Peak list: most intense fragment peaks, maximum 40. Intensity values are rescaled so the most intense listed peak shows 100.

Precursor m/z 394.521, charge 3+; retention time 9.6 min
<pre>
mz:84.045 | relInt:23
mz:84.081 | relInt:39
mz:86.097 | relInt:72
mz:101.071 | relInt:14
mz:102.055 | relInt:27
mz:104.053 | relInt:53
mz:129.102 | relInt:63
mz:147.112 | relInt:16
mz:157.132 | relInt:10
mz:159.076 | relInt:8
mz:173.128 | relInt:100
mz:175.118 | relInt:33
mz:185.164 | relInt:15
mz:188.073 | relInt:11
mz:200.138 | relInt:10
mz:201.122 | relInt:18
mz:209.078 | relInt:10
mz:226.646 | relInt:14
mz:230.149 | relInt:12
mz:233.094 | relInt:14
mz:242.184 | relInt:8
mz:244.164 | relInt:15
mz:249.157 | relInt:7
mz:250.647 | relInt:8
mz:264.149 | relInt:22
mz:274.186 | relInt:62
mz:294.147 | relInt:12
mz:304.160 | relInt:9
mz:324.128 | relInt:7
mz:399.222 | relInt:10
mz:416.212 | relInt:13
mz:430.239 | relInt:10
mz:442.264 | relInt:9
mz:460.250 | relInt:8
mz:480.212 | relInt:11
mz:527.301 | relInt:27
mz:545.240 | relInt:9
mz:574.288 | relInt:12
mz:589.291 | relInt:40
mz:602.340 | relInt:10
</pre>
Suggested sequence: AKELMEGEM[Oxidation]K
Est. probability: 98%
Mods: oxidation on M9
Elemental formula: C48H84N12O18S2
Backbone bonds with an ion: 5 of 9
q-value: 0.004
From protein: Nucleoid-associated protein NITMOv2_0205 (ybaB, A0A0K2G6T8)
Protein positions: 86-95
Stretches of unproven order: A1-K2, E3-L4, M5-E6, G7-E8
Matched peaks:
84.045 → immonium E-H2O
84.081 → immonium K-NH3
86.097 → immonium L/I
102.055 → immonium E
104.053 → immonium M
129.102 → y1-H2O
147.112 → y1
200.138 → b2
230.149 → y2-CH4SO
294.147 → y2
416.212 → y4-CH4SO
442.264 → b4
480.212 → y4

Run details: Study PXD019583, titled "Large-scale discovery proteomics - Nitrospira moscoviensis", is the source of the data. Sampled organism(s): Nitrospira moscoviensis. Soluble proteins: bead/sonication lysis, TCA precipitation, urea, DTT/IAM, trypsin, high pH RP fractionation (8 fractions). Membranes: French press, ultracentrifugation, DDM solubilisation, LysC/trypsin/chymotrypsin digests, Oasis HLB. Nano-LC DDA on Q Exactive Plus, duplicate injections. Experimental condition: run type: fraction series; strain: M-1; genome: NZ_CP011801.1; material: cells; medium: NOB mineral salts medium with nitrite; setting: membrane bioreactor, steady state; extract: soluble protein fraction, high pH reversed-phase fractionated; fraction: high pH fraction 1. The enzyme used for digestion was trypsin.